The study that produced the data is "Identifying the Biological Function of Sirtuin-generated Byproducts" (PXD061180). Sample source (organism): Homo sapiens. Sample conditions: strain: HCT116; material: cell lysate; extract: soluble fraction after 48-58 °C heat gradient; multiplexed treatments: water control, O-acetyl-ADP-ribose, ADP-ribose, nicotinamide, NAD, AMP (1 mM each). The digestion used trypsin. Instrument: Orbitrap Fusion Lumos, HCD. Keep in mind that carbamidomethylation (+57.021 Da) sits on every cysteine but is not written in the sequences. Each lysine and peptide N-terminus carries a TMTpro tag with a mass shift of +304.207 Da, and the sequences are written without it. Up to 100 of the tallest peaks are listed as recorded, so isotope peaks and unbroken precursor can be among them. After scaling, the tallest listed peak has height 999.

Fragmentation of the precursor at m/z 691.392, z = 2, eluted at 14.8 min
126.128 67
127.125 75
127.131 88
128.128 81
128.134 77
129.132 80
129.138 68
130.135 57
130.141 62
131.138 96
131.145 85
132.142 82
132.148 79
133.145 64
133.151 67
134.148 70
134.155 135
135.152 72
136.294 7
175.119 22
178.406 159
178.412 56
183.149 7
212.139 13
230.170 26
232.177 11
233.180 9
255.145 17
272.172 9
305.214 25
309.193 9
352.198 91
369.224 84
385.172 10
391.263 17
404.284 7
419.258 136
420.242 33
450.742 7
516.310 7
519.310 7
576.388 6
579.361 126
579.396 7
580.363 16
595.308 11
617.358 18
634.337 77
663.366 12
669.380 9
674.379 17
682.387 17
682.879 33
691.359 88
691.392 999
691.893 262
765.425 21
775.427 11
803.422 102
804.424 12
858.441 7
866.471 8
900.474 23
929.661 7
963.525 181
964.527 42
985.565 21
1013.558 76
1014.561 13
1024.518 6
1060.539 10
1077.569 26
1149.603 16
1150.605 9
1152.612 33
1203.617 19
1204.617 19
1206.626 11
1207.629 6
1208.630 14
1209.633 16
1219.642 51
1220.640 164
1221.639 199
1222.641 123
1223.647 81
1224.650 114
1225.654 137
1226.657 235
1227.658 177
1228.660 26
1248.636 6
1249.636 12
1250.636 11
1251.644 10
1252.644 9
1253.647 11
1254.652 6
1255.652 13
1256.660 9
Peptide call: NPTGEPIPPR, 99%
Modifications: only the fixed ones; Chemical formula: C55[13C]7H101N15[15N]2O18; Calculated monoisotopic mass: 1380.7686 Da; Matched intensity: 64%; Bonds covered: 9 of 9; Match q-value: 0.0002; Protein match: Ribosome quality control complex subunit NEMF (NEMF, O60524); Location: 579-588; Protein's organism: Homo sapiens; Measured neutral mass: 1380.769 Da; Order not fixed by the main ion series: none
Fragment annotation: 175.119 -> y1 | 272.172 -> y2 | 369.224 -> y3 | 579.361 -> y5 | 765.425 -> y7 | 866.471 -> y8 | 963.525 -> y9 | 419.258 -> b1 | 516.310 -> b2 | 617.358 -> b3 | 674.379 -> b4 | 803.422 -> b5 | 900.474 -> b6 | 1013.558 -> b7 | 255.145 -> y2-17 | 352.198 -> y3-17 | 391.263 -> a1 | 775.427 -> a5 | 985.565 -> a7 | 682.387 -> prec-18^2 | 682.879 -> prec-17^2 | 691.392 -> prec^2 | 385.172 -> internal PTGE | 595.308 -> internal PTGEPI | 305.214 -> whole tag | 126.128 -> reporter ion | 127.125 -> reporter ion | 127.131 -> reporter ion | 128.128 -> reporter ion | 128.134 -> reporter ion | 129.132 -> reporter ion | 129.138 -> reporter ion | 130.135 -> reporter ion | 130.141 -> reporter ion | 131.138 -> reporter ion | 131.145 -> reporter ion | 132.142 -> reporter ion | 132.148 -> reporter ion | 133.145 -> reporter ion | 133.151 -> reporter ion | 134.148 -> reporter ion | 134.155 -> reporter ion | 135.152 -> reporter ion | 580.363 -> y5 isotope | 691.893 -> prec^2 isotope | 804.424 -> b5 isotope | 964.527 -> y9 isotope | 1014.561 -> b7 isotope